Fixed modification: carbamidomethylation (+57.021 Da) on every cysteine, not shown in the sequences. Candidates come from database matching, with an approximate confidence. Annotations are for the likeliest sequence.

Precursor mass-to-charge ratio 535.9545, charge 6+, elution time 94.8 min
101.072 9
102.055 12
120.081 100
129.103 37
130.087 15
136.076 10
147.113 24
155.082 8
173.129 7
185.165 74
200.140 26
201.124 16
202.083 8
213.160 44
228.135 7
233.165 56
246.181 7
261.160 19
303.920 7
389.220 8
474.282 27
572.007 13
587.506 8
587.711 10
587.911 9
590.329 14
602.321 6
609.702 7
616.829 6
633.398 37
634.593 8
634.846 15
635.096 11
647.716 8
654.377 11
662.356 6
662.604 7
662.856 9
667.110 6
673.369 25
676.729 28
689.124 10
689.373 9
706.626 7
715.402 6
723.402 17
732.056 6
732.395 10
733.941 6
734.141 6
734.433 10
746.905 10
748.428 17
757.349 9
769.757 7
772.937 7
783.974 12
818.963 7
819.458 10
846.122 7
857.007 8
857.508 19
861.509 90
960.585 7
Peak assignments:
y_1 +K	147.11
y_2 +V	246.18
y_10++	590.33
y_11++ +K	654.38
y_12+++ +L	474.28
y_14++ +TD	818.96
y_18+++	732.06
y_19+++ +L	769.76
b_2 +FL	261.16
b_3 +Q	389.22
y_1-H2O	129.10
y_1-NH3	130.09
a_2	233.17
imm. Q	101.07
imm. E	102.06
imm. F	120.08
imm. Y	136.08
y_18+++ M+1	732.40
y_14++ M+1	819.46
ID: FLQASEDLLKEHYTDLKDRPFFTGLVK - 0.90
PTMs: none; Formula: C149H228N36O43; Precursor error: +2.3 ppm; Intensity explained: 37%; Backbone bonds with an ion: 10 of 26; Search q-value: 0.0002

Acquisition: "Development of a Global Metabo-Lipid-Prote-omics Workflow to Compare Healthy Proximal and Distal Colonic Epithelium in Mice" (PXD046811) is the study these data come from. The sample material stems from Mus musculus. The sample: genotype: wild type; health: healthy. Digest: trypsin. The measurements used Q Exactive HF-X as the mass spectrometer and HCD for fragmentation.